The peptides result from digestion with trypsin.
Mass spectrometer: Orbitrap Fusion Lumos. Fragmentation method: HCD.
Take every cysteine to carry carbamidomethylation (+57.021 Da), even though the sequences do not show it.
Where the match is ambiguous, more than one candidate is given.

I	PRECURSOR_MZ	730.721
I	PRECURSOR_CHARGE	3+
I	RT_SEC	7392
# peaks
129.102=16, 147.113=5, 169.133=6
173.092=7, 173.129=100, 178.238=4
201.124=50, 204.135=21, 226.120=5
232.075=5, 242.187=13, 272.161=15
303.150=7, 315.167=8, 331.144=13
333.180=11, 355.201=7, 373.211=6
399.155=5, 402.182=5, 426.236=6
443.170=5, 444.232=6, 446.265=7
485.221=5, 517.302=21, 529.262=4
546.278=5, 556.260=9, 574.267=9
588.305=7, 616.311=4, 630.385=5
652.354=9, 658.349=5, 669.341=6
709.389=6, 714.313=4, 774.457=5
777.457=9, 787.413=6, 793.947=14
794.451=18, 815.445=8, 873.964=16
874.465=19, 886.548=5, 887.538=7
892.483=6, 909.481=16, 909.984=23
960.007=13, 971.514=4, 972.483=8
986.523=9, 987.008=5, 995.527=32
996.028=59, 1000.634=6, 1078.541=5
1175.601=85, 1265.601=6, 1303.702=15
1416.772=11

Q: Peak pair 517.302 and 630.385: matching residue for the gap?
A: The separation is 113.083, consistent with leucine or isoleucine (L/I) at residue mass 113.084.

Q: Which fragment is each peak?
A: 129.102 y1-H2O; 147.113 y1; 173.092 int AT; 173.129 a2; 201.124 b2; 204.135 y2; 232.075 int AC; 242.187 int LK; 272.161 b3; 315.167 y3-H2O; 331.144 int CGI; 333.180 y3; 355.201 b4-H2O; 373.211 b4; 399.155 int PGED; 402.182 int ACGI; 426.236 b5-H2O; 444.232 int CGIL; 446.265 y4; 517.302 y5; 588.305 y11++; 630.385 y6; 652.354 y12++; 777.457 y7; 793.947 y15++; 794.451 y15++ 13C; 873.964 y16++; 874.465 y8-H2O; 892.483 y8; 909.481 y17++; 909.984 y17++ 13C; 960.007 y18++; 986.523 y19-H2O++; 987.008 y19-NH3++; 995.527 y19++; 996.028 y19++ 13C; 1078.541 y10; 1175.601 y11; 1303.702 y12; 1416.772 y13

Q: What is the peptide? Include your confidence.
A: SIATACGILKPGEDFIALEGK
Posterior probability: 0.99